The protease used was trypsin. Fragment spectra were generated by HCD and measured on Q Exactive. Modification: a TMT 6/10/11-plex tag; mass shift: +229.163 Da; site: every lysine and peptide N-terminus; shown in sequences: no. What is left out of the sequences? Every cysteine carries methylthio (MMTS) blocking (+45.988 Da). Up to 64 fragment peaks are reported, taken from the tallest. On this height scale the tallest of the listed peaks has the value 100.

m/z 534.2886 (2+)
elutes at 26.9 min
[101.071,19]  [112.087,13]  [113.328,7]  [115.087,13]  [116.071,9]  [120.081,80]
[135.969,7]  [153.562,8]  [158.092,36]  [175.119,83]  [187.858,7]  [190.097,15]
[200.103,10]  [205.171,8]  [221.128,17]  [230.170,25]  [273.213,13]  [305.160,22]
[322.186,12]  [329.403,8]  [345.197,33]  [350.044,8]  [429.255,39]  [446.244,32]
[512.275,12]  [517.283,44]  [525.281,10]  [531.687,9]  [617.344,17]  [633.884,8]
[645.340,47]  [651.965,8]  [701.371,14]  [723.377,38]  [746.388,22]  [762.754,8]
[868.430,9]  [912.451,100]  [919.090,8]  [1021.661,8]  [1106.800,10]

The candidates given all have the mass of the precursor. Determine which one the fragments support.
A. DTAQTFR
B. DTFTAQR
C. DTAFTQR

A; DTAQTFR. Series b and y, matched ions: 8 for A, 4 for B and 5 for C.

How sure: 98%
Fragment matches:
| m/z | ion |
|---|---|
| 175.119 | y1 |
| 322.186 | y2 |
| 723.377 | y6 |
| 345.197 | b1 |
| 446.244 | b2 |
| 517.283 | b3 |
| 645.340 | b4 |
| 746.388 | b5 |
| 158.092 | y1-NH3 |
| 305.160 | y2-NH3 |
| 617.344 | a4 |
| 525.281 | parent-H2O^2 |
| 200.103 | int. AQ |
| 101.071 | Q immonium |
| 112.087 | R-NH3 immonium |
| 120.081 | F immonium |
| 230.170 | intact tag |